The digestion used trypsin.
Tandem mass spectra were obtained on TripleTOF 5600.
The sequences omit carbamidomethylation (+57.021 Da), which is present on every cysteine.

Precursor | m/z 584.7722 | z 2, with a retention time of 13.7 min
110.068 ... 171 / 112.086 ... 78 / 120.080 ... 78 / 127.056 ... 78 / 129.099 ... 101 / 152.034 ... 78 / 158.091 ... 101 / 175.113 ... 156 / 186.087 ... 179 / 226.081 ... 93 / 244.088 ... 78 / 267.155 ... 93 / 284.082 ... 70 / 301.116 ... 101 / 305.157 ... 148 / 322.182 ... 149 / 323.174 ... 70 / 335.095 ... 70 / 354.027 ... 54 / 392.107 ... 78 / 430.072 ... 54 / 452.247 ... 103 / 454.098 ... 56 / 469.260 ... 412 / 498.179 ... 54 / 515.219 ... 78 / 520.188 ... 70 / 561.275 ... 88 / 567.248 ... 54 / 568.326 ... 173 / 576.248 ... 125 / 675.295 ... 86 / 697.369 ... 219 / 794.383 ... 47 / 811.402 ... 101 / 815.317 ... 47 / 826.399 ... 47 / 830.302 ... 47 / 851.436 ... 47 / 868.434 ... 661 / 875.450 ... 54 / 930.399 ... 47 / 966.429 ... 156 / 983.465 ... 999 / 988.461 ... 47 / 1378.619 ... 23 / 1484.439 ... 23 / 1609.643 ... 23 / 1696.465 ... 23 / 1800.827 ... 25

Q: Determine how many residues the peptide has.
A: It has 10 residues.

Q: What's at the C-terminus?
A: Arginine (R).

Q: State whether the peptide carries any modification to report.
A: None.

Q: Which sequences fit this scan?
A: GQDGNEVFFR
Match confidence: very strong

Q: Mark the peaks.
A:
120.080 → F immonium
158.091 → a2
186.087 → b2
284.082 → b3-NH3
301.116 → b3
305.157 → y2-NH3
322.182 → y2
469.260 → y3
568.326 → y4
697.369 → y5
794.383 → y6-NH3
811.402 → y6
868.434 → y7
966.429 → y8-NH3
983.465 → y8